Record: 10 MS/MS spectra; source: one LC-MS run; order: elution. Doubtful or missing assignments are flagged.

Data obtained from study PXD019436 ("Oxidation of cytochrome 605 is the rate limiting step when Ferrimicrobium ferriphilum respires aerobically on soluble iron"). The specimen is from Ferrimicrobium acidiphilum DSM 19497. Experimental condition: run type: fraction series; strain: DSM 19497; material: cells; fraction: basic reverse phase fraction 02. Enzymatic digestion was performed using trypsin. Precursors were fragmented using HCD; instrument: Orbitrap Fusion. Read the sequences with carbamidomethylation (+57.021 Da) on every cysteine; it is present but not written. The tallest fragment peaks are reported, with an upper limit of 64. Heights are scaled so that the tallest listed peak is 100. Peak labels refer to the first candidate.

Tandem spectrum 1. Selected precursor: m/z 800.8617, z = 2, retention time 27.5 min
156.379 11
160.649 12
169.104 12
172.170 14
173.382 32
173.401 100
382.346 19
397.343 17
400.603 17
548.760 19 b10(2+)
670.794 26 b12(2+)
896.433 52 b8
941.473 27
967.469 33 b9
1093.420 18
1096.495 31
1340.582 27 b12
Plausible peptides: {"IAAHQM[Oxidation]EVAEEDLE": 0.80}

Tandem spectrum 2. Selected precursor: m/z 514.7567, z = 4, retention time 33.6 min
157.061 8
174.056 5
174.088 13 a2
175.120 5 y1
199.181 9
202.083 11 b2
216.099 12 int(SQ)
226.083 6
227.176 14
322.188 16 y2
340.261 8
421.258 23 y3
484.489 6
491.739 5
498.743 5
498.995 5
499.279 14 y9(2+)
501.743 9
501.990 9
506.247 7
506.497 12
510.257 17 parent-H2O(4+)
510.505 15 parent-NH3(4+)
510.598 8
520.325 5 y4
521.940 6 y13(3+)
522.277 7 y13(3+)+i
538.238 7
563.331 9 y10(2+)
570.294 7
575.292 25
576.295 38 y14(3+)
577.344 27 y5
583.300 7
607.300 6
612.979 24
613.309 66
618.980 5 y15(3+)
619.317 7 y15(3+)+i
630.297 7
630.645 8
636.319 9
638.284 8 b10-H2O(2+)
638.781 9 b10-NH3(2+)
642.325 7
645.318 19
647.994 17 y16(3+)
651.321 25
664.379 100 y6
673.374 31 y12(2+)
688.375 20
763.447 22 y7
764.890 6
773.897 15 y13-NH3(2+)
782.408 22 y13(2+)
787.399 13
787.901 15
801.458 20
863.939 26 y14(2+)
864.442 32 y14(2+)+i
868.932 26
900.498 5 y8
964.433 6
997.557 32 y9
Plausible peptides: {"NSQYW[Dioxidation]GYKPHVSGVVFR": 0.90}
Modified residues: dioxidation on W5; Precursor mass error: +0.7 ppm; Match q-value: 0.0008

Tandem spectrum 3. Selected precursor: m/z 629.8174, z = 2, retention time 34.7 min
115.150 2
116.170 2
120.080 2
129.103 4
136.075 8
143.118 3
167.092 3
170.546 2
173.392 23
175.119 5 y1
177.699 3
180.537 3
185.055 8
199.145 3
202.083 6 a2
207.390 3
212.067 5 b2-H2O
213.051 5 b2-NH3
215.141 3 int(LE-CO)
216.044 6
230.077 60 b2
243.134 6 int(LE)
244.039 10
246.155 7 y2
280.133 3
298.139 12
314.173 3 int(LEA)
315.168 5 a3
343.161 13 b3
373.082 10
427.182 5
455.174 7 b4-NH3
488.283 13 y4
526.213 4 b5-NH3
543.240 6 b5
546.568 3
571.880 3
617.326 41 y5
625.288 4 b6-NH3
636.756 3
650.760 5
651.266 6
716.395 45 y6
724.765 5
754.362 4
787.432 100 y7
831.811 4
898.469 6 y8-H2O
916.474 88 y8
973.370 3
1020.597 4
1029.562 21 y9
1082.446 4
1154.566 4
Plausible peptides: {"NN[Deamidated]LEAVEEIAR": 0.85, "N[Deamidated]NLEAVEEIAR": 0.15}
Modified residues: deamidation on N2; Precursor mass error: +0.1 ppm

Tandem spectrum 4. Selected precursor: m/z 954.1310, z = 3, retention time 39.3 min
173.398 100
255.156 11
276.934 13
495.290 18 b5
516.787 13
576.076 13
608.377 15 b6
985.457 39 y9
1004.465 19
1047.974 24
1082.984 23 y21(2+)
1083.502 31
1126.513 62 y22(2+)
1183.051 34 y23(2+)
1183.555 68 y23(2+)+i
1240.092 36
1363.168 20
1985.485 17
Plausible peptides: {"GPVQLISASGGTDVCTAFLGSSPM[Oxidation]HPTR as its M+1 isotope": 0.55}

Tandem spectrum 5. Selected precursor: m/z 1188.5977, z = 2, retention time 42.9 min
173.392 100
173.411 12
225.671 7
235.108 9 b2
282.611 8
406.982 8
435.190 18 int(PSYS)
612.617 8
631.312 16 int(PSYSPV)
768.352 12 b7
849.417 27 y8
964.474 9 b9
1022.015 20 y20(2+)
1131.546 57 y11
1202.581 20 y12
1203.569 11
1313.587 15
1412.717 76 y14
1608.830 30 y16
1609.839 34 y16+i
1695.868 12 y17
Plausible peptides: {"YAVPSYSPVPLAPANPFADANSK": 0.90}
Modified residues: none; Precursor mass error: +0.5 ppm; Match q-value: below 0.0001

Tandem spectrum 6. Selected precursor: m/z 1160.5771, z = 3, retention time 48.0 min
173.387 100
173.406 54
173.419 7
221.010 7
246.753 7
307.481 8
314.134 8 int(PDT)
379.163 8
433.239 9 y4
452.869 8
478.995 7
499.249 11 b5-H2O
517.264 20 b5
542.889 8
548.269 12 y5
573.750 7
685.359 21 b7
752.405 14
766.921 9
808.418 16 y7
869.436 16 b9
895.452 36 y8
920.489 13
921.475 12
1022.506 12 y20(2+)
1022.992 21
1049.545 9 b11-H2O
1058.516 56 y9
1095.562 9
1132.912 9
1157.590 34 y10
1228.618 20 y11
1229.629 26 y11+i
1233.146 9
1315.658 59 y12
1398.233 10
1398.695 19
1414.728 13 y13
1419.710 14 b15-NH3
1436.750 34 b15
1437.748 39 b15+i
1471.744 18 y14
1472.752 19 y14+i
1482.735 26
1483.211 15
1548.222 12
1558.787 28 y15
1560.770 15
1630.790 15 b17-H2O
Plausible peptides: {"TSLSQPAPSPTAANLPDTTASGVSAVYSFLN[Deamidated]SQAK": 0.85}
Modified residues: deamidation on N31; Precursor mass error: -0.3 ppm; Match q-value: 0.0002

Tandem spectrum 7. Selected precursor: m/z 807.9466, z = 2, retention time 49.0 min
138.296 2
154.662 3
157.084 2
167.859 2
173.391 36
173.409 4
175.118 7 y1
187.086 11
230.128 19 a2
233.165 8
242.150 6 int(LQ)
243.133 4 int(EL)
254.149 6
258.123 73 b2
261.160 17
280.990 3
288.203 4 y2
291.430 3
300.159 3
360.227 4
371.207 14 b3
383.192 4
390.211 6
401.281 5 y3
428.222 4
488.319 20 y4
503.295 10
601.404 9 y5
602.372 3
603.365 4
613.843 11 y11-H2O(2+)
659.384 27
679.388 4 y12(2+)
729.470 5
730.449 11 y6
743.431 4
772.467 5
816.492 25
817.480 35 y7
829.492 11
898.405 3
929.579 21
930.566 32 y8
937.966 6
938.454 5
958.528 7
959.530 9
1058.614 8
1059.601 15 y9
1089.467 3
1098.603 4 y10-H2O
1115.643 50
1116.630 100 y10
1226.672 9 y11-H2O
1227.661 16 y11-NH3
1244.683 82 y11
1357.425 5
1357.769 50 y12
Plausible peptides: {"AWLQGELSQ[Deamidated]ISLLR": 0.80, "AWLQ[Deamidated]GELSQISLLR": 0.15}

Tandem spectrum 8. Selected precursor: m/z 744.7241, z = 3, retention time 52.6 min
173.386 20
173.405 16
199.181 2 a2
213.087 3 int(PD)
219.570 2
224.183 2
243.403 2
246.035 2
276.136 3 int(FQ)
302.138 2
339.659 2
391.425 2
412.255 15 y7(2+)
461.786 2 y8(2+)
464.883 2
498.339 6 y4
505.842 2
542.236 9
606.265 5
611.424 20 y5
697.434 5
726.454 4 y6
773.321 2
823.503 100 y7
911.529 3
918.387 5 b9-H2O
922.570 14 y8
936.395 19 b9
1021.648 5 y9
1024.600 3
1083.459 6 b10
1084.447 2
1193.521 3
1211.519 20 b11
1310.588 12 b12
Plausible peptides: {"LLGDDSN[Deamidated]GYFQVVPDLPILR": 0.75}

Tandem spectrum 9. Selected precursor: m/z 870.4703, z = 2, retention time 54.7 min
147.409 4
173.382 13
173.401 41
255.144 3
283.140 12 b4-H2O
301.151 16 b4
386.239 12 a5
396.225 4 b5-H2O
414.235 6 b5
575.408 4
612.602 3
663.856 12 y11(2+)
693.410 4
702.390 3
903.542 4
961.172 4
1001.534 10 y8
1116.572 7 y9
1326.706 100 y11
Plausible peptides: {"AGTAIPLDWLVQ[Deamidated]ELGR": 0.85}
Modified residues: deamidation on Q12; Precursor mass error: +0.4 ppm; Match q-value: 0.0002

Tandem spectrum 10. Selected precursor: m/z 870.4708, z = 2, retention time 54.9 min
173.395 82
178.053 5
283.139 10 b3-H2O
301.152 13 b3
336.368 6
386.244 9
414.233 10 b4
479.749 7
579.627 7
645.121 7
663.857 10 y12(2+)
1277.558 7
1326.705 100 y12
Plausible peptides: {"TAQLVHFAQLLAIGEE": 0.55}